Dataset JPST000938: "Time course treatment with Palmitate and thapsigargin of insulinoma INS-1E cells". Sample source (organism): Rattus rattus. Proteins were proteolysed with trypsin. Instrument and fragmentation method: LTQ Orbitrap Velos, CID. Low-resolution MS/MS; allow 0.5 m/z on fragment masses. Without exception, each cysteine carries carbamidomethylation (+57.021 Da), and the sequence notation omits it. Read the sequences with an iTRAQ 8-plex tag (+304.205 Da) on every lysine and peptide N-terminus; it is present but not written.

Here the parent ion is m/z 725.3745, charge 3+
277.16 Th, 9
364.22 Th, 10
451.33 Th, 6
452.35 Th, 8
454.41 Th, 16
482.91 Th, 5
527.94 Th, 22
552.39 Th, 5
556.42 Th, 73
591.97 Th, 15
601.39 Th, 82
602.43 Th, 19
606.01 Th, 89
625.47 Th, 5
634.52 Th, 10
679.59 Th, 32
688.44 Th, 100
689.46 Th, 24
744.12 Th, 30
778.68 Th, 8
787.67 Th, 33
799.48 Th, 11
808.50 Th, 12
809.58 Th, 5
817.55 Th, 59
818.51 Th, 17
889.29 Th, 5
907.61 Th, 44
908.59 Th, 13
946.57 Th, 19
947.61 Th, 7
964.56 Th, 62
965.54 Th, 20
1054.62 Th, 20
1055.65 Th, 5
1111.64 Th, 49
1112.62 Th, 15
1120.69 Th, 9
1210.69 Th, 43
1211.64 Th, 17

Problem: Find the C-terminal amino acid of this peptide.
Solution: Arginine [R].

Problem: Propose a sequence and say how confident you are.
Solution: M[Oxidation]IDQVFGVFESPELSR
Match confidence: confident, 99%

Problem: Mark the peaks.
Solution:
ion	m/z
b1	452.35
b5++	454.41
y8++	482.91
b6++	527.94
b7++	556.42
y5	601.39
y5 13C	602.43
b8++	606.01
y11-H2O++	625.47
y11++	634.52
b9++	679.59
y6	688.44
y6 13C	689.46
b10++	744.12
b11-H2O++	778.68
b11++	787.67
y7-H2O	799.48
b4	808.50
b4 13C	809.58
y7	817.55
y7 13C	818.51
b5	907.61
b5 13C	908.59
y8-H2O	946.57
y8-H2O 13C	947.61
y8	964.56
y8 13C	965.54
b6	1054.62
b6 13C	1055.65
b7	1111.64
b7 13C	1112.62
y10	1120.69
b8	1210.69
b8 13C	1211.64